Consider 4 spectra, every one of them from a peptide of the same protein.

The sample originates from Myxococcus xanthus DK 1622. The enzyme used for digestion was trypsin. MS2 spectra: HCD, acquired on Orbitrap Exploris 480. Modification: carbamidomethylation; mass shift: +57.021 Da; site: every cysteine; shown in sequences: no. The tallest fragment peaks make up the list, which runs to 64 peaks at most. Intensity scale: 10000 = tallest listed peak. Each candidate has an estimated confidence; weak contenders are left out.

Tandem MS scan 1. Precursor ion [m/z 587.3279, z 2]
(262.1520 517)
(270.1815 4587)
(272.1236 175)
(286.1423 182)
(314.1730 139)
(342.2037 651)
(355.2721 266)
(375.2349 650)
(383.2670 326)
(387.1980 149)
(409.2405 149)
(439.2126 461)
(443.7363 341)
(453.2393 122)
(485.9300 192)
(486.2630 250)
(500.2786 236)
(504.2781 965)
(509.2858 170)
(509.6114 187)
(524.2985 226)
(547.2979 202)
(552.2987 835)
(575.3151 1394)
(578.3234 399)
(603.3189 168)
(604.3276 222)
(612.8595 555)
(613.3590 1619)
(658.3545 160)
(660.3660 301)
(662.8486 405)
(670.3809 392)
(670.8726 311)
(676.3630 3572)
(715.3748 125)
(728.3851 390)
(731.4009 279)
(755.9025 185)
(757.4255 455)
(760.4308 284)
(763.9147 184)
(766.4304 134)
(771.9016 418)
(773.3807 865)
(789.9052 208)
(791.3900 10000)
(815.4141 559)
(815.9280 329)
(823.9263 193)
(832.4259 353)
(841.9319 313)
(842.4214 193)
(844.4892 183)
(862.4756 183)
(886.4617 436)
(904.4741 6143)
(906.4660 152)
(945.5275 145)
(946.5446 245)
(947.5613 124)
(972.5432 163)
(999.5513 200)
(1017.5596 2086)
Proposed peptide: GVLLDTAELSR - 0.99
Assignments:
mz,ion
262.1520,y_2 +SR
375.2349,y_3 +L
504.2781,y_4 +E
575.3151,y_5 +A
676.3630,y_6 +T
791.3900,y_7 +D
904.4741,y_8 +L
1017.5596,y_9 +L
509.2858,y_9^2
270.1815,b_3 +GVL
383.2670,b_4 +L
670.3809,b_7 +DTA
486.2630,y_4-H2O
658.3545,y_6-H2O
773.3807,y_7-H2O
387.1980,y_7-H2O^2
886.4617,y_8-H2O
443.7363,y_8-H2O^2
500.2786,y_9-H2O^2
355.2721,a_4
578.3234,precursor-H2O^2
314.1730,internal AEL
342.2037,internal LLD

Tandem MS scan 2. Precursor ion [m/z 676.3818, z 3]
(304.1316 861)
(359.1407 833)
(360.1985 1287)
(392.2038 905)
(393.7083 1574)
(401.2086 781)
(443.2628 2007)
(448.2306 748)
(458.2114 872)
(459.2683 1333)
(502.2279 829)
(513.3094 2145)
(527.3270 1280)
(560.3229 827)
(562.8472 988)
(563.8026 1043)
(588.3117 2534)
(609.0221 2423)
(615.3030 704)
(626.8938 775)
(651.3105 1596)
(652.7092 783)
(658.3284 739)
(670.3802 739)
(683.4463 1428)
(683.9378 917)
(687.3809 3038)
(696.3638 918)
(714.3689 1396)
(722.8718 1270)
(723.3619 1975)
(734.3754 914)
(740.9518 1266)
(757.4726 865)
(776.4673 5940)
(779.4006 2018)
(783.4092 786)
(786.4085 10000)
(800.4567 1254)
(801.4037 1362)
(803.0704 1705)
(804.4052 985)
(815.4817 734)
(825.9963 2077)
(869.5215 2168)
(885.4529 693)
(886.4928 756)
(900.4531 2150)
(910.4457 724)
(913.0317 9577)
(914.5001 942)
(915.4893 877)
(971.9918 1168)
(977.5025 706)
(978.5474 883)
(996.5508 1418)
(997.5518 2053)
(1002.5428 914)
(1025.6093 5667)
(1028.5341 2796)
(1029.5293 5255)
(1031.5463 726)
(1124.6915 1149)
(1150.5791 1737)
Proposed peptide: AMSSVADLKVPLKVEVGAGR - 0.99
Assignments:
mz,ion
360.1985,y_4
459.2683,y_5 +V
588.3117,y_6 +E
687.3809,y_7 +V
815.4817,y_8 +K
1025.6093,y_10 +PL
513.3094,y_10^2
1124.6915,y_11 +V
562.8472,y_11^2
626.8938,y_12^2 +K
740.9518,y_14^2 +DL
776.4673,y_15^2 +A
825.9963,y_16^2 +V
869.5215,y_17^2 +S
913.0317,y_18^2 +S
609.0221,y_18^3
978.5474,y_19^2 +M
652.7092,y_19^3
1002.5428,b_10
359.1407,b_4-H2O
458.2114,b_5-H2O
885.4529,b_9-H2O
670.3802,precursor-H2O^3
Looks chimeric with: RGCQIVSINPLPETGLNR [z=3] - b_5 615.3030, b_6 714.3689, y_7 786.4085, b_7 801.4037, y_9 996.5508, b_9 1028.5341

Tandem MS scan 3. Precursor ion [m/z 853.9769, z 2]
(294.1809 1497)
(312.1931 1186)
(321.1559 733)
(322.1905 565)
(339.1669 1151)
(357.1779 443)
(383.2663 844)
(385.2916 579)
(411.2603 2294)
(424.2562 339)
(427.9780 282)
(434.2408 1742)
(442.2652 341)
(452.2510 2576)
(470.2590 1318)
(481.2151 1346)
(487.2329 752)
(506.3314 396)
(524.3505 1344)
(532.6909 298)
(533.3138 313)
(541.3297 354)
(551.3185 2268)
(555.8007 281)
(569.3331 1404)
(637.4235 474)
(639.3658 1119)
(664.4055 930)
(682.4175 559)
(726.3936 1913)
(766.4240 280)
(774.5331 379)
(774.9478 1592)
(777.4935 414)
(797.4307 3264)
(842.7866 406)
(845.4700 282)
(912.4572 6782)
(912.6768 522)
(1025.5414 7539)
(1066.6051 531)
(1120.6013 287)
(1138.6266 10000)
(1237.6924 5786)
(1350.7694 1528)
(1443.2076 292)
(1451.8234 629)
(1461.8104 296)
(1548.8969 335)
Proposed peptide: SAPTLVLIDASGFIFR - 0.99
Assignments:
mz,ion
322.1905,y_2 +FR
639.3658,y_5 +GFI
726.3936,y_6 +S
797.4307,y_7 +A
912.4572,y_8 +D
1025.5414,y_9 +I
1138.6266,y_10 +L
1237.6924,y_11 +V
1350.7694,y_12 +L
1451.8234,y_13 +T
1548.8969,y_14 +P
774.9478,y_14^2
357.1779,b_4
470.2590,b_5 +L
569.3331,b_6 +V
682.4175,b_7 +L
1120.6013,y_10-H2O
766.4240,y_14-NH3^2
339.1669,b_4-H2O
452.2510,b_5-H2O
551.3185,b_6-H2O
664.4055,b_7-H2O
777.4935,b_8-H2O
442.2652,a_5
845.4700,precursor-NH3^2
294.1809,internal PTL-H2O
312.1931,internal PTL
411.2603,internal PTLV

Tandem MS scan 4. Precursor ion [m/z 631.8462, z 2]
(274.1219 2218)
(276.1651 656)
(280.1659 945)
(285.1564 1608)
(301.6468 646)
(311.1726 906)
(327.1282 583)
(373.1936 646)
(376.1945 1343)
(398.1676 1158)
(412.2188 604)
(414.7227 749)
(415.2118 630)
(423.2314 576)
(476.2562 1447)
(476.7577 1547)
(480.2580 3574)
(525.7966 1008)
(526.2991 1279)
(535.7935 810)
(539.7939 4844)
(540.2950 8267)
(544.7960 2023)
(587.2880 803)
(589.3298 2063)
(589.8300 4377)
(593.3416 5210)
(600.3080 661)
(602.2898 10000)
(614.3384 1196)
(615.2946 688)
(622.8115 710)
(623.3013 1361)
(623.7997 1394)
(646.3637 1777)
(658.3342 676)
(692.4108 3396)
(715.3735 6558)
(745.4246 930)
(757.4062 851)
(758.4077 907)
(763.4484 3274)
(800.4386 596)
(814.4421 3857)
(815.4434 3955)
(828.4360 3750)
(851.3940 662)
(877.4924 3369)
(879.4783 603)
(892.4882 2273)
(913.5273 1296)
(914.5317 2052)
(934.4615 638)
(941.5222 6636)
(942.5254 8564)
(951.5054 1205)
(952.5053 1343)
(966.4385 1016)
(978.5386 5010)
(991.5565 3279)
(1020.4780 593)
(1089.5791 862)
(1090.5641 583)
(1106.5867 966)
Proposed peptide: GVQTNAVLGFTR - 0.99
Assignments:
mz,ion
276.1651,y_2 +TR
423.2314,y_3 +F
480.2580,y_4 +G
593.3416,y_5 +L
692.4108,y_6 +V
763.4484,y_7 +A
877.4924,y_8 +N
978.5386,y_9 +T
285.1564,b_3 +GVQ
1089.5791,y_10-NH3
544.7960,y_10-H2O^2
Looks chimeric with: AFRPDAVAIHVLPESGGR [z=3] - y_4 376.1945, y_6 602.2898, b_6 658.3342, y_7 715.3735, b_7 757.4062, y_8 814.4421, b_8 828.4360, b_9 941.5222, y_9 951.5054

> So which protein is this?
DNA polymerase I (polA, Q1D7R1).

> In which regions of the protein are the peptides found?
SAPTLVLIDASGFIFR (9-24), GVQTNAVLGFTR (37-48), GVLLDTAELSR (526-536), AMSSVADLKVPLKVEVGAGR (883-902).

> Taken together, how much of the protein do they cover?
The peptides cover 59 of the 908 residues, i.e. 6%.